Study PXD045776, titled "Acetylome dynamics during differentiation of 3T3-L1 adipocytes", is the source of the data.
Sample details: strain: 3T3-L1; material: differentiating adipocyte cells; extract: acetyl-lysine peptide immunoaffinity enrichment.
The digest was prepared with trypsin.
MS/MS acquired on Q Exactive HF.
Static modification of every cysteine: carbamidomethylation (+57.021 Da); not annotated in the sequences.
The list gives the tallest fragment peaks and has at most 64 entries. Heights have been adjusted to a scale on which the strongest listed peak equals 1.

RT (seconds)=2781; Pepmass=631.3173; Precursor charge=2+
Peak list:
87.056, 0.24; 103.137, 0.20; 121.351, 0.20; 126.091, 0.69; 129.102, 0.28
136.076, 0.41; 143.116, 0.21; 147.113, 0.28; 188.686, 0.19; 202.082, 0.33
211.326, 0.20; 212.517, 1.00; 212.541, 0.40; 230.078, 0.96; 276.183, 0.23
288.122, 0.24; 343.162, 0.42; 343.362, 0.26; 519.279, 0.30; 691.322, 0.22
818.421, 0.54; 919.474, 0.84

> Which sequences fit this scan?
NDITGELK[Acetyl]DSK [0.98]

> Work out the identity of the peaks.
b2 = 230.078 | y8 = 919.474 | Imm-K(ac)-NH3 = 126.091 | y7 = 818.421 | b3 = 343.162 | a2 = 202.082 | y4 = 519.279 | y1 = 147.113 | y1-H2O = 129.102 | a1 = 87.056 | TGE internal = 288.122

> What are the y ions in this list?
y1, y4, y7 and y8.

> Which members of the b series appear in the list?
b2 and b3.